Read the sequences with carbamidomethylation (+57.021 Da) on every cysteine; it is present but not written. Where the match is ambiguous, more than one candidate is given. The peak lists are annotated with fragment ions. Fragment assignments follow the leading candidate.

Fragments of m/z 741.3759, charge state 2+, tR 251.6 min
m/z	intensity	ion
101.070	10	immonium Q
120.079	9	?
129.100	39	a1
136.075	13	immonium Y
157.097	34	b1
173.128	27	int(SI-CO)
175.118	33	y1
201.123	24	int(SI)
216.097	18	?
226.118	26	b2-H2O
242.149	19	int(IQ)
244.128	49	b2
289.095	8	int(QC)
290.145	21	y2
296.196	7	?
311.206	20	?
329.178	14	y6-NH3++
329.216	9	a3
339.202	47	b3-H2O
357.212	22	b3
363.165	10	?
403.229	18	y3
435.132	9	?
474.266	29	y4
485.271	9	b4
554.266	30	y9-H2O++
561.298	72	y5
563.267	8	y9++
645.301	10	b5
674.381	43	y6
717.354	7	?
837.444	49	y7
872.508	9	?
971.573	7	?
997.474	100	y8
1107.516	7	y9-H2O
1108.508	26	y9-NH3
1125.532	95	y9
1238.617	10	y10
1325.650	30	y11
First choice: (+43.01)-LSIQCYLSALDR
Reliability: confident
Could also be: none
Modifications: carbamylation on the N-terminus
Monoisotopic mass: 1480.7344 Da
Bond coverage: 11 of 11
Source protein: Hydroxymethylglutaryl-CoA synthase, cytoplasmic (HMGCS1, Q01581)
Observed mass: 1480.737 Da

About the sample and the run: Derived from Homo sapiens. Experimental condition: material: primary fallopian tube epithelial cells. Digestion was done with trypsin. Fragmentation = HCD.